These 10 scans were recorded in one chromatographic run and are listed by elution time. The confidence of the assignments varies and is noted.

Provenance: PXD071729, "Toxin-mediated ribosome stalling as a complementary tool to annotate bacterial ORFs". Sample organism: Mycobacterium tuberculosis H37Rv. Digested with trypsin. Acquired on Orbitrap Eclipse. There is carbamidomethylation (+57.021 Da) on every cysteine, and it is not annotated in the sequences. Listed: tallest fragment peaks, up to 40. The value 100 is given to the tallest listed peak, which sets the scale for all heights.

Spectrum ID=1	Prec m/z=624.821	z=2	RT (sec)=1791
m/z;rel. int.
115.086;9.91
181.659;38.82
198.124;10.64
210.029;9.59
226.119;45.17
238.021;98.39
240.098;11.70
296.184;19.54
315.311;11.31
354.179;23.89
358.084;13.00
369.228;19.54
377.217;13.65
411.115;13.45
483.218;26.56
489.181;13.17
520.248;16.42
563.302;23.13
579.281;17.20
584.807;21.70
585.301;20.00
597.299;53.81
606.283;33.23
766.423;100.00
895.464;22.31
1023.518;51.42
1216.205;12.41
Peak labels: 369.228 = y3+ +PPR; 766.423 = y7+; 895.464 = y8+ +E; 1023.518 = y9+ +Q; 226.119 = b2+ +PQ; 354.179 = b3+ +Q; 483.218 = b4+ +E; 198.124 = a2+
Candidate: PQQEPTAQPPR, highly likely, 85% / something unlisted, less likely, 15%
Calculated monoisotopic mass: 1247.6258 Da
Specificity: one end was not made by the enzyme
Order not shown by the fragments: P1-Q2, P5-Q8, P9-R11

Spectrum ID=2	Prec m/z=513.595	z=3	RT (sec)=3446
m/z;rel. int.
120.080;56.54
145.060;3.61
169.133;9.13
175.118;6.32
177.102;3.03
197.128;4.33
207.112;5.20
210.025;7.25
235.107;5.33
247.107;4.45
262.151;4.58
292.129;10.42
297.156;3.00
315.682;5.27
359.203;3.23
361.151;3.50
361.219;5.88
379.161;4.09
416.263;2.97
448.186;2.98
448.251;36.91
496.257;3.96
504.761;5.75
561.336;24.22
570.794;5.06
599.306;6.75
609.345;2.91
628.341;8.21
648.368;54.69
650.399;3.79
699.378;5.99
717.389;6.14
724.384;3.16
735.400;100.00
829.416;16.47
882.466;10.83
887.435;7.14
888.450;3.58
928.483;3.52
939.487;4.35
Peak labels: 175.118 = y1+ +R; 359.203 = y3+ +SP; 609.345 = y5+ +IH; 724.384 = y6+ +D; 887.435 = y7+ +Y; 570.794 = y10++ +PGV; 599.306 = y11++ +G; 496.257 = b6+
Candidate: ANGVGPGVYDIHSPR, highly likely, 90%
Calculated monoisotopic mass: 1537.7637 Da
Specificity: one end was not made by the enzyme
Order not shown by the fragments: A1-V4, G7-V8, I11-H12, S13-P14

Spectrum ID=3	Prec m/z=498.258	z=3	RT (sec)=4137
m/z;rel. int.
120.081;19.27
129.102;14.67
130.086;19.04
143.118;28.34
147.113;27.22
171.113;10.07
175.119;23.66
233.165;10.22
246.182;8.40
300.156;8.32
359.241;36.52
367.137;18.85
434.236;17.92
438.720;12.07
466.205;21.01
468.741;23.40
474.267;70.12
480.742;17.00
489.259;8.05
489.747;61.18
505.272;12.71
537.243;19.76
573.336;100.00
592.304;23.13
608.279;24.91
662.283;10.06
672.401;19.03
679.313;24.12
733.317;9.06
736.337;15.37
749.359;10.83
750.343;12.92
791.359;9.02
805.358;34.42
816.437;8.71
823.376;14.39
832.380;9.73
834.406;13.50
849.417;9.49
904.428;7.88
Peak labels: 175.119 = y1+ +R; 434.236 = y4+ +ATS; 505.272 = y5+ +A; 592.304 = y6+ +S; 834.406 = y10+; 233.165 = a2+; 120.081 = imm. F
Candidate: FLAEVVGGGASAATSR, more likely than not, 80% / something unlisted, less likely, 20%

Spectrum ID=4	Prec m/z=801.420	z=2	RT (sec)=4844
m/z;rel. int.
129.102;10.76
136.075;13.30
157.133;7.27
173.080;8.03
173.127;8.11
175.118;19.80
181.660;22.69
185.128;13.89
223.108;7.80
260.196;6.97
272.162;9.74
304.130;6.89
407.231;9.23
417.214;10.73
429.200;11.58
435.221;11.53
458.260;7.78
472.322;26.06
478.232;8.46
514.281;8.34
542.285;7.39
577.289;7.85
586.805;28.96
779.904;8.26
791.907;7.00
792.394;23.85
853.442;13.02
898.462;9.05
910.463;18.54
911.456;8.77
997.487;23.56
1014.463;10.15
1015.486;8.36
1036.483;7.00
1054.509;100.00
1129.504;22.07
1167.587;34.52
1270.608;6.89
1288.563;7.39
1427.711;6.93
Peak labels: 175.118 = y1+ +R; 478.232 = y4+ +ESS; 577.289 = y5+ +V; 853.442 = y7+ +YI; 910.463 = y8+ +G; 997.487 = y9+ +S; 1054.509 = y10+ +G; 1167.587 = y11+ +L; 185.128 = b2+ +LA; 272.162 = b3+ +S; 435.221 = b4+ +Y; 1427.711 = b14+; 417.214 = b4-H2O+; 157.133 = a2+; 407.231 = a4+; 792.394 = precursor-H2O++; 136.075 = imm. Y
Candidate: LASYLGSGYIVESSR, highly likely, 90%
Calculated monoisotopic mass: 1600.8097 Da
Order not shown by the fragments: L1-A2, Y9-I10, E12-S14

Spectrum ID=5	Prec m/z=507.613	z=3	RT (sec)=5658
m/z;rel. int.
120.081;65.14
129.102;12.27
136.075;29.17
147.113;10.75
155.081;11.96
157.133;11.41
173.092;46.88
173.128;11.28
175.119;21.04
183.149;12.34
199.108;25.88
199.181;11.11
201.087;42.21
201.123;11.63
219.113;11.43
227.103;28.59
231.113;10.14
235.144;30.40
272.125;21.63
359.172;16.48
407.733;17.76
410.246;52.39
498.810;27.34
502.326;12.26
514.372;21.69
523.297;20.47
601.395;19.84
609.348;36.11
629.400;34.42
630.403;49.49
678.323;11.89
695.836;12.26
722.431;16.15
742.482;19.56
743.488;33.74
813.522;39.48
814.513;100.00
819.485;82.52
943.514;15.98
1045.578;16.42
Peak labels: 609.348 = y5+; 722.431 = y6+ +L; 819.485 = y7+ +P; 410.246 = y7++; 1045.578 = y9+ +PE; 523.297 = y9++; 359.172 = b4-H2O+; 120.081 = imm. F
Candidate: AGFTVPEPLSLRPH, highly likely, 90%
Calculated monoisotopic mass: 1519.8147 Da
Specificity: one end was not made by the enzyme
Order not shown by the fragments: A1-V5, P6-E7, S10-H14

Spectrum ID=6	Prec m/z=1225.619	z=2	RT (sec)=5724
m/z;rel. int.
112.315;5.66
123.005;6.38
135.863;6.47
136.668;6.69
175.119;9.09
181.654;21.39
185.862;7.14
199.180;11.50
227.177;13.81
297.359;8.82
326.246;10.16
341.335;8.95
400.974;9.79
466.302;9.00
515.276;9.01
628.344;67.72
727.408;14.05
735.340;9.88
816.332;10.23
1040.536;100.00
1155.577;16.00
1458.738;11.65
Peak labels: 175.119 = y1+ +R; 628.344 = y5+; 727.408 = y6+ +V; 1040.536 = y9+ +PSE; 1155.577 = y10+ +D; 1458.738 = y13+ +GFV; 227.177 = b2+ +II; 326.246 = b3+ +V; 199.180 = a2+
Candidate: IIVAGSSAEYGFVDPSEVPINER at M+1, highly likely, 90%
Calculated monoisotopic mass: 2448.2173 Da
Order not shown by the fragments: A4-Y10, G11-V13, P15-E17, P19-E22

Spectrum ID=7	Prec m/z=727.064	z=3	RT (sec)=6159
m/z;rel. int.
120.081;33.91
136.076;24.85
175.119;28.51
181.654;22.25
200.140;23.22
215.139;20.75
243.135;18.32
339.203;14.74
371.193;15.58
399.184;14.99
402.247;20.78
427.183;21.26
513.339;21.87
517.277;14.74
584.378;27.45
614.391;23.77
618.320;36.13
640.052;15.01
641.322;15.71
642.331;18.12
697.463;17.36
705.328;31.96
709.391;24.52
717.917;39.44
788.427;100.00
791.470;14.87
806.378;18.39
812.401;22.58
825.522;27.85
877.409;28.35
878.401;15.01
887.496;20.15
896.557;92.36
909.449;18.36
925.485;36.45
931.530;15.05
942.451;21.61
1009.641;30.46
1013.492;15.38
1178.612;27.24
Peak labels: 175.119 = y1+ +R; 402.247 = y4+ +VGA; 517.277 = y5+ +D; 618.320 = y6+ +T; 788.427 = y8+ +GI; 887.496 = y9+ +V; 1178.612 = b13+; 371.193 = internal-ALAD
Candidate: IGVPALADPGTGELVGITDVGAR at M+1, highly likely, 90%
Calculated monoisotopic mass: 2177.1692 Da
Order not shown by the fragments: I1-E13, G16-I17, V20-A22

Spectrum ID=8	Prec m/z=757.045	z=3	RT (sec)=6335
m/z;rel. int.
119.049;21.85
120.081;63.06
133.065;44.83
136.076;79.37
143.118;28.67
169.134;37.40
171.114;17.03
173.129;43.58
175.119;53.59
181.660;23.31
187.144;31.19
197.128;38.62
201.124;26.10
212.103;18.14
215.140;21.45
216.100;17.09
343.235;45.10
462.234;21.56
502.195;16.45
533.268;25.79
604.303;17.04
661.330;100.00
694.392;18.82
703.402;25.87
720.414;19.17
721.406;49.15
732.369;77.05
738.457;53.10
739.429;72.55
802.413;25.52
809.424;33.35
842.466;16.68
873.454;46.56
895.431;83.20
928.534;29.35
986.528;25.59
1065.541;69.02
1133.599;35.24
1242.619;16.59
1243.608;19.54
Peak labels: 175.119 = y1+ +R; 462.234 = y4+ +SAE; 533.268 = y5+ +A; 604.303 = y6+ +A; 661.330 = y7+ +G; 732.369 = y8+ +A; 895.431 = y9+ +Y; 1065.541 = y11+ +GI; 201.124 = b2+ +SL; 1242.619 = b12-H2O+; 1243.608 = b12-NH3+; 173.129 = a2+; 143.118 = internal-LG-CO; 171.114 = internal-LG; 212.103 = internal-PN; 120.081 = imm. F; 136.076 = imm. Y
Candidate: SLLDESSPNFLGIYAGAASAER at M+1, highly likely, 90%
Calculated monoisotopic mass: 2267.1070 Da
Order not shown by the fragments: S1-L2, L3-L11, G12-I13, S19-E21

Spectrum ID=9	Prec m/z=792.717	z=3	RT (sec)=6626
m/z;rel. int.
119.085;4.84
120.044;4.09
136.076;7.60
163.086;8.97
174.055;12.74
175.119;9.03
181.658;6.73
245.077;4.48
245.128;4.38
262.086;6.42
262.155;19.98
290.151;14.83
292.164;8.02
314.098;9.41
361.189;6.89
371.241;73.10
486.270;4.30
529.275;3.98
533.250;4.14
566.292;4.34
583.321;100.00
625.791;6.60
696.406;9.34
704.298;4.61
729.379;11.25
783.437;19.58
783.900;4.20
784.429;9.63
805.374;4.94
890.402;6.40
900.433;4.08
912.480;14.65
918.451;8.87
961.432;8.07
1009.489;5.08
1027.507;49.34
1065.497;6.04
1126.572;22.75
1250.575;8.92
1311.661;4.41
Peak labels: 175.119 = y1+ +R; 371.241 = y3+ +PV; 486.270 = y4+ +D; 583.321 = y5+ +P; 292.164 = y5++; 696.406 = y6+ +I; 783.437 = y7+ +S; 912.480 = y8+ +E; 1027.507 = y9+ +D; 1126.572 = y10+ +V; 1311.661 = y12+ +NA; 290.151 = b2+ +W[Trp->Kynurenin]V; 361.189 = b3+ +A; 805.374 = b7+; 918.451 = b8+ +L; 1065.497 = b9+ +M[Oxidation]; 1250.575 = b11+ +NA; 566.292 = y5-NH3+; 1009.489 = y9-H2O+; 529.275 = b5-H2O+; 163.086 = a1+; 262.155 = a2+; 245.077 = internal-DE; 262.086 = internal-M[Oxidation]N
Candidate: W[Trp->Kynurenin]VASVEELM[Oxidation]NAVDESIPDPVR, highly likely, 90%
Calculated monoisotopic mass: 2375.1315 Da
Order not shown by the fragments: W1-V2, S4-E7, N10-A11, P19-V20

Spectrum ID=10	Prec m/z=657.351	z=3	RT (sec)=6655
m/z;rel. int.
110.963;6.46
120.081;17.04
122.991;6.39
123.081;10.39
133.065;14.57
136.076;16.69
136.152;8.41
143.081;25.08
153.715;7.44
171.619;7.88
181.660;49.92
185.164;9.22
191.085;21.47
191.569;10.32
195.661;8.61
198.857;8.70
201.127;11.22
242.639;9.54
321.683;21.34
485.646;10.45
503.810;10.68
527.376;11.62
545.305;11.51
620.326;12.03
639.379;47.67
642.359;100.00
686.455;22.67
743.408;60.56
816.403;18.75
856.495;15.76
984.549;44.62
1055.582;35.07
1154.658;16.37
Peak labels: 545.305 = y5+; 642.359 = y6+ +P; 321.683 = y6++; 743.408 = y7+ +T; 856.495 = y8+ +L; 984.549 = y10+ +GA; 1055.582 = y11+ +A; 1154.658 = y12+ +V; 816.403 = b9+; 191.085 = a2+; 143.081 = internal-AA
Candidate: SMGEVAAAVVAGALTPAEGLR, highly likely, 90%
Calculated monoisotopic mass: 1969.0303 Da
Specificity: one end was not made by the enzyme
Order not shown by the fragments: S1-V9, G12-A13, A17-R21